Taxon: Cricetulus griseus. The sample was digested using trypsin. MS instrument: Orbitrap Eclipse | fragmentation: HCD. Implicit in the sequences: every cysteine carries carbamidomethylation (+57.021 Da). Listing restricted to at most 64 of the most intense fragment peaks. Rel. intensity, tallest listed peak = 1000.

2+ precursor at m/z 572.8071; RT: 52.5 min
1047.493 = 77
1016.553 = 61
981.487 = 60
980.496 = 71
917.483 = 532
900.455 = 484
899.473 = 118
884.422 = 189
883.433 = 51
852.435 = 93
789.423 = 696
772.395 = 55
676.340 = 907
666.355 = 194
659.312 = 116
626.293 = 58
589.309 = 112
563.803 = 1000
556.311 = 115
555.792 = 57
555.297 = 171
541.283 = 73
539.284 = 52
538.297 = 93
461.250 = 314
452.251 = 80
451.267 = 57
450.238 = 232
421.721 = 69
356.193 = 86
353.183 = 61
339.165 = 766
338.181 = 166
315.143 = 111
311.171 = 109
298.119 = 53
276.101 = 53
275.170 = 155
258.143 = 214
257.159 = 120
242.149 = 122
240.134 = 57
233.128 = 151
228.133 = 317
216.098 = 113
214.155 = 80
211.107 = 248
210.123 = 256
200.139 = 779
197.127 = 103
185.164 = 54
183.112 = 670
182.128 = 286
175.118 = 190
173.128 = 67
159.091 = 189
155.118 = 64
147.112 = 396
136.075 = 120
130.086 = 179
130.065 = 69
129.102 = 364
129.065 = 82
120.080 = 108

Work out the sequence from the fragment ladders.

Given a precursor m/z of 572.8071 and a charge of 2+, the neutral mass equals 1143.600 Da.

y series, C-terminal residue first, counted from water plus a proton (19.018):
y1 147.112: +128.094 = K
y2 275.170: +128.058 = Q
y3 461.250: +186.080 = W
y4 589.309: +128.059 = Q
y5 676.340: +87.031 = S
y6 789.423: +113.083 = L/I
y7 917.483: +128.060 = Q
y8 1016.553: +99.070 = V
Interval from the last y ion to the full peptide (MH+): 128.05 = Q

b ions: N-terminus first, starting mass one proton (1.007):
b2 228.133: +227.126 = a gap that could be A + R, or L/I + N, or Q + V
b3 356.193: +128.060 = Q
b5 556.311: +200.118 = a gap that could be L/I + S, or T + V

QVQLSQWQK, calculated mass 1143.604 Da, is the peptide that was matched. The masses do not tell L from I, so that choice is not read from the ladders.

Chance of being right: 99%
Identified fragments: 563.803 = precursor-H2O(2+), 676.340 = y5, 200.139 = a2, 339.165 = b3-NH3, 789.423 = y6, 917.483 = y7, 900.455 = y7-NH3, 147.112 = y1, 129.102 = y1-H2O, 228.133 = b2, 461.250 = y3, 210.123 = b2-H2O, 211.107 = b2-NH3, 450.238 = y7-H2O(2+), 258.143 = y2-NH3, 666.355 = b6-H2O, 159.091 = immonium W, 130.086 = y1-NH3, 338.181 = b3-H2O, 275.170 = y2, 242.149 = QL internal, 257.159 = y2-H2O, 899.473 = y7-H2O, 659.312 = y5-NH3, 556.311 = b5, 216.098 = SQ internal, 589.309 = y4, 315.143 = QW internal, 852.435 = b7-H2O, 538.297 = b5-H2O, 356.193 = b3, 214.155 = QL-CO internal, 452.251 = b4-NH3, 980.496 = b8-H2O, 1016.553 = y8, 981.487 = b8-NH3, 451.267 = b4-H2O, 772.395 = y6-NH3, 539.284 = b5-NH3